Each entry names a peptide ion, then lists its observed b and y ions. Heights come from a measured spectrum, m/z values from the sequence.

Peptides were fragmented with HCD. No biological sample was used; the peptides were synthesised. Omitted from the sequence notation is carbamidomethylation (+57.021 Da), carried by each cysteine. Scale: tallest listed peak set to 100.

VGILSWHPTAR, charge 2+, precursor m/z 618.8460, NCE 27
175.1190 13 y1
270.1812 51 b3
383.2653 12 b4
384.2010 7 y6++
427.7170 14 y7++
444.2565 87 y4
484.2591 62 y8++
540.8011 20 y9++
569.3118 47 y10++
581.3154 67 y5
656.3766 10 b6
767.3947 53 y6
793.4355 37 b7
854.4268 100 y7
967.5108 42 y8

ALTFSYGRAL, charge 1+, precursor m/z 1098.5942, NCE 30
185.1284 8 b2
203.1390 5 y2
286.1761 35 b3
359.2401 8 y3
416.2616 15 y4
433.2445 7 b4
520.2766 17 b5
579.3250 20 y5
666.3569 18 y6
683.3399 7 b6
813.4254 15 y7
896.4625 100 b8
914.4730 20 y8
967.4996 32 b9

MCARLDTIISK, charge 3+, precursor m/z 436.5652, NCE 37
147.1128 48 y1
234.1448 100 y2
260.1120 1 b4++
292.0784 6 b2
347.2289 24 y3
374.1674 2 b6++
424.6913 1 b7++
460.3130 3 y4
508.8086 9 y9++
519.2166 3 b4
561.3607 4 y5
588.8239 11 y10++
676.3876 2 y6
747.3276 15 b6
789.4716 1 y7
848.3753 15 b7
961.4594 5 b8

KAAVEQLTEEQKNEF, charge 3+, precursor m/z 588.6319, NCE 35
166.0863 79 y1
200.1394 7 b2
250.1474 8 b5++
271.1765 12 b3
314.1767 13 b6++
370.2449 41 b4
421.2425 17 b8++
499.2875 51 b5
537.2667 34 y4
627.3461 100 b6
665.3253 14 y5
740.4301 34 b7
794.3679 12 y6
841.4778 8 b8
923.4105 12 y7
970.5204 9 b9
1024.4581 10 y8
1099.5630 4 b10
1227.6216 7 b11

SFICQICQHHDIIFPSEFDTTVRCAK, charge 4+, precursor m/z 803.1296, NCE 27
147.1128 14 y1
218.1499 3 y2
235.1077 100 b2
348.1918 28 b3
378.1806 3 y3
418.2263 29 y7++
475.7398 4 y8++
508.2224 8 b4
534.2817 8 y4
549.2740 21 y9++
613.7953 7 y10++
633.3501 7 y5
636.2810 6 b5
657.3113 6 y11++
679.3350 8 y17+++
705.8377 91 y12++
713.8032 13 b11++
725.0214 11 y18+++
734.3978 14 y6
749.3651 8 b6
770.3452 20 b12++
779.3719 52 y13++
821.0511 45 y20+++
826.8872 12 b13++
835.4454 23 y7
835.9140 19 y14++
858.7458 37 y21+++
892.4560 9 y15++
900.4214 10 b14++
901.4319 37 y22+++
949.9695 10 y16++
950.4724 27 y8
954.7755 98 y23+++
992.4639 49 b16++
1018.4990 16 y17++
1056.9851 3 b17++
1087.0284 4 y18++
1097.5408 18 y9
1151.0576 3 y19++
1226.5834 7 y10
1231.0730 4 y20++
1287.6150 6 y21++
1313.6155 11 y11
1410.6682 40 y12
1557.7366 10 y13

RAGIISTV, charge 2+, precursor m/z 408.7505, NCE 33
118.0863 44 y1
219.1339 32 y2
285.1670 8 b3
398.2510 100 b4
511.3351 57 b5
598.3671 34 b6
699.4148 20 b7

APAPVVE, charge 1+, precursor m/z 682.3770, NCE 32
148.0604 2 y1
169.0972 23 b2
240.1343 13 b3
247.1288 36 y2
337.1870 12 b4
346.1973 3 y3
436.2554 25 b5
443.2500 100 y4
514.2871 9 y5
535.3239 20 b6
611.3399 8 y6

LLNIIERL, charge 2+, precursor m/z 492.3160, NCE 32
132.1019 7 y1
227.1754 19 b2
288.2030 5 y2
341.2183 15 b3
417.2456 15 y3
454.3024 1 b4
530.3297 40 y4
643.4138 23 y5
757.4567 100 y6
852.5302 3 b7
870.5407 15 y7

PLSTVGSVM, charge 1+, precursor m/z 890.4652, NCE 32
211.1441 75 b2
298.1761 95 b3
399.2238 100 b4
498.2922 46 b5
555.3137 8 b6
642.3457 16 b7
741.4141 14 b8

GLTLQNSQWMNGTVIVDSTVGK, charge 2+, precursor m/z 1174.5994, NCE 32
147.1128 6 y1
171.1128 16 b2
204.1343 60 y2
272.1605 77 b3
303.2027 34 y3
385.2445 19 b4
404.2504 29 y4
491.2824 70 y5
513.3031 11 b5
606.3093 100 y6
627.3461 9 b6
705.3777 94 y7
714.3781 11 b7
818.4618 81 y8
842.4366 8 b8
917.5302 22 y9
982.4807 4 y18++
1018.5779 16 y10
1028.5160 11 b9
1075.5994 52 y11
1159.5564 5 b10
1189.6423 67 y12
1273.5994 4 b11
1320.6827 69 y13
1506.7621 55 y14
1634.8207 11 y15
1721.8527 20 y16
1835.8956 15 y17
1963.9542 5 y18